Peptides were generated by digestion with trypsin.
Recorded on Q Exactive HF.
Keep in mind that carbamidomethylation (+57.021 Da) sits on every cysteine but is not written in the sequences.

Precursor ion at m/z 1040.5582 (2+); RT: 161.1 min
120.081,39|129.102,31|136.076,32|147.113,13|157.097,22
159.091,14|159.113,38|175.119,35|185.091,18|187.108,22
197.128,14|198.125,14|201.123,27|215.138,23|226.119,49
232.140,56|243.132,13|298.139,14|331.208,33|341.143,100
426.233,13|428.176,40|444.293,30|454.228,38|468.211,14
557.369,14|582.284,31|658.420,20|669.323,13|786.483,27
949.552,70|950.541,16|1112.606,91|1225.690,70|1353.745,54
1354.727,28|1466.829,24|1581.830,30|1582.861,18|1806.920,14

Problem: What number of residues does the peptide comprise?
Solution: Number of residues: 18.

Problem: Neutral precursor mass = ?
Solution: By the relation M = (m/z − 1.00728) × 2, M is 2079.102 Da.

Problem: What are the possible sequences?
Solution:
1. SVSPQDLQLYYQTLLVGR 0.99

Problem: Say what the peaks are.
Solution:
int. VG-CO: 129.102
Y immonium: 136.076
int. VG: 157.097
a_2: 159.113
y_1: 175.119
int. SP: 185.091
b_2: 187.108
int. TL-H2O: 197.128
int. PQ-CO: 198.125
int. TL: 215.138
int. PQ: 226.119
y_2: 232.140
y_3: 331.208
int. PQD: 341.143
int. SPQD: 428.176
y_4: 444.293
int. PQDL: 454.228
y_5: 557.369
int. PQDLQ: 582.284
y_6: 658.420
y_7: 786.483
y_8: 949.552
y_9: 1112.606
y_10: 1225.690
y_11: 1353.745
y_12: 1466.829

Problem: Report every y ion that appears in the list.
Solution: y1, y2, y3, y4, y5, y6, y7, y8, y9, y10, y11 and y12.

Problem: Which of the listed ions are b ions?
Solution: b2.

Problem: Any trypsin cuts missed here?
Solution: No missed sites.